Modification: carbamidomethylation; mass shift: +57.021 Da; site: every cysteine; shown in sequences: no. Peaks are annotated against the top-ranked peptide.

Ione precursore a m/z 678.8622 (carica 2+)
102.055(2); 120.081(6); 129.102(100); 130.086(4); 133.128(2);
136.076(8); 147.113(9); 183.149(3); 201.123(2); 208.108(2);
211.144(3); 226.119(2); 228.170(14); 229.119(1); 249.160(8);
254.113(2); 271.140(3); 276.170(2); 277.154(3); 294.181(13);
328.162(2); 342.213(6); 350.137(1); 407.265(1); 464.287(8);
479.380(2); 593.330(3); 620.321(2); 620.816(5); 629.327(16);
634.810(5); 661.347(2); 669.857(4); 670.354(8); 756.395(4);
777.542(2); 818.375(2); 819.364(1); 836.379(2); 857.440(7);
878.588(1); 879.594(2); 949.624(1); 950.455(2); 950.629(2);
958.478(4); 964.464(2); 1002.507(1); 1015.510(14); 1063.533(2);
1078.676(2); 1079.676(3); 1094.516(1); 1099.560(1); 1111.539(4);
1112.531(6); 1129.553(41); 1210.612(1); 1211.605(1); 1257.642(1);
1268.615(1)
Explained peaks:
* 129.102 = y1-H2O
* 1129.553 = y10
* 629.327 = y11(2+)
* 1015.510 = y9
* 228.170 = b2
* 294.181 = y2
* 147.113 = y1
* 136.076 = imm. Y
* 464.287 = y4
* 670.354 = precursor-NH3(2+)
* 857.440 = y7
* 342.213 = b3
* 120.081 = imm. F
* 1112.531 = y10-NH3
* 620.816 = y11-NH3(2+)
* 130.086 = y1-NH3
* 669.857 = precursor-H2O(2+)
* 756.395 = y6
* 1111.539 = y10-H2O
* 593.330 = y5
* 277.154 = y2-NH3
* 211.144 = b2-NH3
* 102.055 = imm. E
* 1063.533 = b10
* 620.321 = y11-H2O(2+)
* 950.455 = b9
* 276.170 = y2-H2O
* 1257.642 = y11
* 407.265 = y3
* 350.137 = int YEG
* 1210.612 = b11
Interpretation: VKNGTTYEGIFK
Reliability: 0.99
Mods: none
Calculated mass: 1355.7085 Da
Explained intensity: 82%
Bond coverage: 10 of 11
From protein: Ataxin-2-like protein (ATXN2L, Q8WWM7)
Precursor neutral mass: 1355.710 Da
Order not fixed by the main ion series: G4-T5

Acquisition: The sample under study is from Homo sapiens. The sample: extract: whole proteome; method: triplex SILAC (light/medium/heavy), basic reversed-phase fractionation, Q Exactive; silac mix: light lenalidomide 1 uM, medium lenalidomide 10 uM, heavy DMSO; fraction: 05. Digest: trypsin. Spectra were acquired by HCD fragmentation.